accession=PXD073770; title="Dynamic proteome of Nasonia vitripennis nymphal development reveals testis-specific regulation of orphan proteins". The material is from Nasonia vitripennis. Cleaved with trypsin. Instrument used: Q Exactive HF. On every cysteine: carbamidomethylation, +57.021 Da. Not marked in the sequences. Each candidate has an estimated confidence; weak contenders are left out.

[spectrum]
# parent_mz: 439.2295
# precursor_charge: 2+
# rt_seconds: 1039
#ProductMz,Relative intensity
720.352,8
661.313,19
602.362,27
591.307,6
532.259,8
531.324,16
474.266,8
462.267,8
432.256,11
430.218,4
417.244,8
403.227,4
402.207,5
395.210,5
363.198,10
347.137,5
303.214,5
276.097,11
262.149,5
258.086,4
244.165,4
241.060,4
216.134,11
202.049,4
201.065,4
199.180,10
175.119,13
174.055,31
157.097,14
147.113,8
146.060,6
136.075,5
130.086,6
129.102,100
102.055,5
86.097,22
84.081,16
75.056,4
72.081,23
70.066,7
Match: GW[+31.9898]AVERK
Match confidence: 90%
Theoretical neutral mass: 876.4454 Da
Explained intensity: 51%
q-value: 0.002
Measured neutral mass: 876.444 Da
Order not fixed by the main ion series: G1-W2
Matched peaks:
Imm-V: 72.081
Imm-K-NH3: 84.081
Imm-E: 102.055
y1-H2O: 129.102
y1-NH3: 130.086
y1: 147.113
b2-H2O: 258.086
b2: 276.097
y2: 303.214
b3: 347.137
y6-NH3 2+: 402.207
y3: 432.256
y4: 531.324
y5: 602.362